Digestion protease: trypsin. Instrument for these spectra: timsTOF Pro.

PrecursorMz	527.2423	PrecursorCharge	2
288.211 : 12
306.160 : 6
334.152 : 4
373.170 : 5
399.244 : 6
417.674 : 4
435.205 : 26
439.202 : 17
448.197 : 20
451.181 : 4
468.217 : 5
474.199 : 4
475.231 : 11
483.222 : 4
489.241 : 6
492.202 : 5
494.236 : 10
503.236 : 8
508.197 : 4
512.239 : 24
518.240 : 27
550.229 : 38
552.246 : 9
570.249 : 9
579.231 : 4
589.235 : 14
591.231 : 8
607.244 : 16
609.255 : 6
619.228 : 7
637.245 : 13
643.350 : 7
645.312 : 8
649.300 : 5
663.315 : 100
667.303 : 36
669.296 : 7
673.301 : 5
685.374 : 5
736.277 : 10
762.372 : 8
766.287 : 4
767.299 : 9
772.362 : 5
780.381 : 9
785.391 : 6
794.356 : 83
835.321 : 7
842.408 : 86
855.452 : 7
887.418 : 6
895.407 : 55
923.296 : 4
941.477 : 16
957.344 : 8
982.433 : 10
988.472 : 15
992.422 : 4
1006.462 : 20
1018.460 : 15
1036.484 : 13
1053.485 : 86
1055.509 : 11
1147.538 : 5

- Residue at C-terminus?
  R, that is, arginine.

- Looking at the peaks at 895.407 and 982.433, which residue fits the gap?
  Difference 87.026, in line with serine (S) (residue mass 87.032).

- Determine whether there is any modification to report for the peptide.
  No modification to report.

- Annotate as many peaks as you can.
  306.160 y2; 435.205 y3; 550.229 y4; 663.315 y5; 794.356 y6; 895.407 y7; 982.433 y8; 645.312 y5-H2O; 439.202 y7-H2O²⁺; 518.240 prec-H2O²⁺

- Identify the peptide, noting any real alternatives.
  ASTMLDEMR
Reliability: confident

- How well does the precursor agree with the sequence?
  m/z (calc) = 527.2388; error = +6.6 ppm.

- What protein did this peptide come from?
  Transmembrane protein (AM587_10013633, A0A0W8BZE1), residues 704 to 712 (not unique: other genes encoding it, 2).

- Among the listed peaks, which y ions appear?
  y2, y3, y4, y5, y6, y7 and y8.

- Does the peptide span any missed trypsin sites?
  The peptide contains none.